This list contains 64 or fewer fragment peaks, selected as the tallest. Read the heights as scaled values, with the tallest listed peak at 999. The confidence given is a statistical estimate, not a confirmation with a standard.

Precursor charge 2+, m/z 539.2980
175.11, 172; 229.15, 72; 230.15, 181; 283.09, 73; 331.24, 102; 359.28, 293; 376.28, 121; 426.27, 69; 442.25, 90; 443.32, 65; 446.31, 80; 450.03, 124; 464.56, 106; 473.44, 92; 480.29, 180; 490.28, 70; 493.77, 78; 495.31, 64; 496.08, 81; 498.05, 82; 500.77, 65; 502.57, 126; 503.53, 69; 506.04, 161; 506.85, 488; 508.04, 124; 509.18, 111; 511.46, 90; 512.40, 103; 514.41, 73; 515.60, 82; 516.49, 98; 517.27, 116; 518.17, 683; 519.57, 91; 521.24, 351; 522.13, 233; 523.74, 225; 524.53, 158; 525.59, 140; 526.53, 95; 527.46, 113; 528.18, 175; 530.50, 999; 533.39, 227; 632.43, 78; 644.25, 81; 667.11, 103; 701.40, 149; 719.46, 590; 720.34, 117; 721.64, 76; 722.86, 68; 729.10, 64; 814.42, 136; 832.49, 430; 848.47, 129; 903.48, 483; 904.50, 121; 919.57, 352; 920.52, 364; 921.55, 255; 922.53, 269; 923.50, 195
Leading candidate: (tmt)-EWSSLAR - secure
PTMs: a TMT 6/10/11-plex tag on the N-terminus | Elemental formula: C45[13C]4H77N12[15N]O14 | Calculated mass: 1076.5817 Da | Precursor mass error: -0.3 ppm | Intensity explained: 36% | Bond coverage: 5 of 6 | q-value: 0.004 | Protein match: AMP deaminase 3 (Ampd3, O08739) | Residues: 448-454 | Precursor neutral mass: 1076.581 Da | Stretches of unproven order: S4-L5
Assignments:
ion	m/z
y_1	175.11
y_2-NH3	229.15
a_1	331.24
b_1 or y_3	359.28
y_4	446.31
a_2	517.27
parent-H2O^2+	530.50
y_5	533.39
b_3	632.43
b_4-H2O or y_6-H2O	701.40
y_6	719.46
y_6 iso1	720.34
b_5-H2O	814.42
b_5	832.49
b_6	903.48
b_6 iso1	904.50

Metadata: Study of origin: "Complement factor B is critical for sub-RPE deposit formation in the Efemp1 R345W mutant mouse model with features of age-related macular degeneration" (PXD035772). The sample originates from Mus musculus. The study tests whether alternative complement pathway factor B (Cfb) is needed for sub-RPE deposit formation in Efemp1 R345W knock-in mice, a model with features of age-related macular degeneration. Eye proteomes from aged mice of different genotypes were compared by TMT11 multiplexed quantitative proteomics. All runs are fractions of one pooled labelled sample. The proteins underwent trypsin digestion. Data were collected with CID fragmentation on Orbitrap Fusion Lumos. Expect fragment mass errors of up to 0.5 m/z.